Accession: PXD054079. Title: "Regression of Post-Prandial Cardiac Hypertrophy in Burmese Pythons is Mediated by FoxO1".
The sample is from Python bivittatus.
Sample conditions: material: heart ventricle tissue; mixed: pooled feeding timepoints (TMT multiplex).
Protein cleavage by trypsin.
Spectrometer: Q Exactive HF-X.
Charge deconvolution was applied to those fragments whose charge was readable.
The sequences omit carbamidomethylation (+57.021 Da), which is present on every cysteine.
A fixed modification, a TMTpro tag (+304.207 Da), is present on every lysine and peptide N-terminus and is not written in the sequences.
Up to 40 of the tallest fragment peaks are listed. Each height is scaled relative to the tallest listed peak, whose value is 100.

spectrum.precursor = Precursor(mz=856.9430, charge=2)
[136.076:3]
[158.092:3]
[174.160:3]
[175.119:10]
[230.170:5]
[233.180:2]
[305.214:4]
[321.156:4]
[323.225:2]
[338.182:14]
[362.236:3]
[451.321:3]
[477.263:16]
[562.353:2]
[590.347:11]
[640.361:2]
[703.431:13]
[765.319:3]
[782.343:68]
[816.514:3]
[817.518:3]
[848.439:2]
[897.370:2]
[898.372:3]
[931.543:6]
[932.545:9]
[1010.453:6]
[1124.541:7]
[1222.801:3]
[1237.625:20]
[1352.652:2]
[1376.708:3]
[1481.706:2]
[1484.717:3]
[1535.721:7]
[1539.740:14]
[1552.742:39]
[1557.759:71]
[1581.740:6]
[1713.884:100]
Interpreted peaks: [(175.119, "y1"), (338.182, "y2"), (782.343, "y7"), (897.370, "y8"), (1010.453, "y9"), (362.236, "b1"), (477.263, "b2"), (590.347, "b3"), (703.431, "b4"), (816.514, "b5"), (931.543, "b6"), (158.092, "y1-17"), (321.156, "y2-17"), (765.319, "y7-17"), (562.353, "a3"), (136.076, "Y immonium"), (305.214, "whole tag")]
Possible sequences:
* GDIIIDGGNSEYR (99%)
Elemental formula: C67[13C]7H118N18[15N]2O26; Precursor mass error: +0.7 ppm; Bonds covered: 8 of 12; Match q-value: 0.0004; Protein match: 6-phosphogluconate dehydrogenase, decarboxylating (PGD, A0A9F5IKN9); Residues: 82-94; Residues the ladder does not order: G7-E11